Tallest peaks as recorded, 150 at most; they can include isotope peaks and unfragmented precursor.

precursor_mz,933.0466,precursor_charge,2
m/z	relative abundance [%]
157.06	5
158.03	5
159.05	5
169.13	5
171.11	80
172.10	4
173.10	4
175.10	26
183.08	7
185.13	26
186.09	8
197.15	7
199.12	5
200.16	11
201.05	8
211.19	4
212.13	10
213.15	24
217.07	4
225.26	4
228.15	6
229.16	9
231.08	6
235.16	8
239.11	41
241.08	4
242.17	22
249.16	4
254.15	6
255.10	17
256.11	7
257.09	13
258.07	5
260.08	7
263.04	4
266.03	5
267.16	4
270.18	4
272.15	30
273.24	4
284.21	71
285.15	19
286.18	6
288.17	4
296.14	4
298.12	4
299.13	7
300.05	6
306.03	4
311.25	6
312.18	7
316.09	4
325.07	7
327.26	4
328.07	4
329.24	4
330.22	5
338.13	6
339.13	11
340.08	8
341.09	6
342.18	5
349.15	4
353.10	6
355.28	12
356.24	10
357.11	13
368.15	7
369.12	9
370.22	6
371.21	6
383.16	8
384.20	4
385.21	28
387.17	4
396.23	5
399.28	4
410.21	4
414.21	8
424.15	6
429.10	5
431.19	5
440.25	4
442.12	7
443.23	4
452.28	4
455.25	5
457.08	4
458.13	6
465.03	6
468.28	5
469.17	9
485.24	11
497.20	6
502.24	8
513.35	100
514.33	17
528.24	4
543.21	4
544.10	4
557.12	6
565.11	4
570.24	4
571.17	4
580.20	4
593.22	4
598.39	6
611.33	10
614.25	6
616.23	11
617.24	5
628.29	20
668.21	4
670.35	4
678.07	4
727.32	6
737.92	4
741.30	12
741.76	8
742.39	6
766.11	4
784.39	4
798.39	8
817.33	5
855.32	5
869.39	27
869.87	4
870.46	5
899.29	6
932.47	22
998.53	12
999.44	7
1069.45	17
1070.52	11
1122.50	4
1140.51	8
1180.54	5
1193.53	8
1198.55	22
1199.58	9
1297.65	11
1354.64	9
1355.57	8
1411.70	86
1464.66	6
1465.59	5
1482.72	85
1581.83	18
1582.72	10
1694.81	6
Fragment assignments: [(513.35, "y4"), (1411.70, "y13"), (1482.72, "y14"), (171.11, "b2"), (284.21, "b3"), (272.15, "y2"), (385.21, "y3"), (869.39, "y7"), (175.10, "y1"), (1198.55, "y10"), (628.29, "y5"), (1581.83, "y15"), (1069.45, "y9"), (255.10, "y2-NH3"), (514.33, "y4 isotope"), (741.30, "y6"), (355.28, "a4"), (998.53, "y8"), (1297.65, "y11"), (1070.52, "y9 isotope"), (1582.72, "y15 isotope"), (611.33, "y5-NH3"), (1354.64, "y12"), (1199.58, "y10 isotope"), (383.16, "b4"), (1355.57, "y12 isotope"), (368.15, "y3-NH3"), (999.44, "y8 isotope"), (254.15, "y2-H2O"), (1464.66, "y14-H2O"), (1465.59, "y14-H2O isotope"), (158.03, "y1-NH3"), (1180.54, "y10-H2O"), (157.06, "y1-H2O"), (266.03, "b3-H2O")]
Candidates, best first:
* AVLVAGGVEAEKLDKLPR - 0.99
Modified residues: none; Error: +0.2 ppm; Share of listed intensity explained: 51%; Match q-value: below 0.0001; Species: Escherichia coli; Stretches of unproven order: A1-V2

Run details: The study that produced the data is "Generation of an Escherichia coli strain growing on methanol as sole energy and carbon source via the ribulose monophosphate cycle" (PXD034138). Material from Escherichia coli was analysed. Sample details: material: cells. Proteins were digested with trypsin. Mass spectrometer: Orbitrap Fusion Lumos. Low-resolution MS/MS; allow 0.5 m/z on fragment masses.